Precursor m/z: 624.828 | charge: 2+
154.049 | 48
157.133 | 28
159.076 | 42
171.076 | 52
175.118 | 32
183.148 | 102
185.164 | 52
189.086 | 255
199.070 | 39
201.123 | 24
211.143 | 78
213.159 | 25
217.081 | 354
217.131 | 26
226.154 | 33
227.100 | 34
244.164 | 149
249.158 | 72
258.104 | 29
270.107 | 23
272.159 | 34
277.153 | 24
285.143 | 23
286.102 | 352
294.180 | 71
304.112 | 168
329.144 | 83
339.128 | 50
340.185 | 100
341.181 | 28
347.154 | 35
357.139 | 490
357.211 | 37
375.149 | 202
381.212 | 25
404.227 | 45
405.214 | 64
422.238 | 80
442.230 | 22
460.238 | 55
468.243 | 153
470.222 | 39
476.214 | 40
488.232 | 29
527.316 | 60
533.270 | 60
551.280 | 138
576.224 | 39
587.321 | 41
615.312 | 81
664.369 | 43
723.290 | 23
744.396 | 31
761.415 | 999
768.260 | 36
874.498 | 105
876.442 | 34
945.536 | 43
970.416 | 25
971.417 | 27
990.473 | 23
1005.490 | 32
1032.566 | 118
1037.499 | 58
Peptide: SESAIPIEQFK
P(correct): 99%
Theoretical neutral mass: 1247.6398 Da
Matched intensity: 77%
Bonds covered: 8 of 10
Precursor neutral mass: 1247.641 Da
Residues whose order the peaks leave open: S1-E2, F10-K11
Assigned peaks: 159.08 is internal-SA; 183.15 is internal-IP-CO; 189.09 is a2; 199.07 is b2-H2O; 211.14 is internal-IP; 217.08 is b2; 272.16 is internal-SAI; 277.15 is y2-NH3; 286.10 is b3-H2O; 294.18 is y2; 304.11 is b3; 340.19 is internal-PIE; 347.15 is a4; 357.14 is b4-H2O; 375.15 is b4; 381.21 is y6 2+; 404.23 is y3-H2O; 405.21 is y3-NH3; 422.24 is y3; 460.24 is a5; 468.24 is internal-PIEQ; 470.22 is b5-H2O; 488.23 is b5; 533.27 is y4-H2O; 551.28 is y4; 615.31 is internal-PIEQF; 664.37 is y5; 761.42 is y6; 874.50 is y7; 945.54 is y8; 1032.57 is y9

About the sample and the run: Peptides were produced with trypsin as the protease. Recorded on Q Exactive.